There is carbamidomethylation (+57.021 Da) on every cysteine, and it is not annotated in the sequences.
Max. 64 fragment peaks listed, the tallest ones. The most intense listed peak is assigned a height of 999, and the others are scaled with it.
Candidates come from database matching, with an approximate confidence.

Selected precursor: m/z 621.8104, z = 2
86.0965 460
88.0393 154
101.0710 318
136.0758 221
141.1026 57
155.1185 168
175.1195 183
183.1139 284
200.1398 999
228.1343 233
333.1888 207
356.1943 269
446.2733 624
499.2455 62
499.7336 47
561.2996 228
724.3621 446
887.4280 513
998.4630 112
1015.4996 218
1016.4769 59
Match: NLQYYDISAR - confident
Mods: none; Molecular formula: C55H83N15O18; Calculated mass: 1241.6041 Da; Precursor mass error: +1.8 ppm; Matched intensity: 87%; Measured neutral mass: 1241.606 Da; Residues whose order the peaks leave open: N1-L2, S8-A9
Assignments:
- 175.1195: y1
- 333.1888: y3
- 446.2733: y4
- 561.2996: y5
- 724.3621: y6
- 887.4280: y7
- 228.1343: b2
- 356.1943: b3
- 998.4630: y8-NH3
- 499.2455: y8-H2O 2+
- 499.7336: y8-NH3 2+
- 200.1398: a2
- 86.0965: imm(L/I)
- 88.0393: imm(D)
- 101.0710: imm(Q)
- 136.0758: imm(Y)

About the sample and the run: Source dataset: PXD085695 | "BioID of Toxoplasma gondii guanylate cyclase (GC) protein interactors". Organism(s): Toxoplasma gondii RH. Proteolysis was carried out with trypsin. MS instrument: Q Exactive.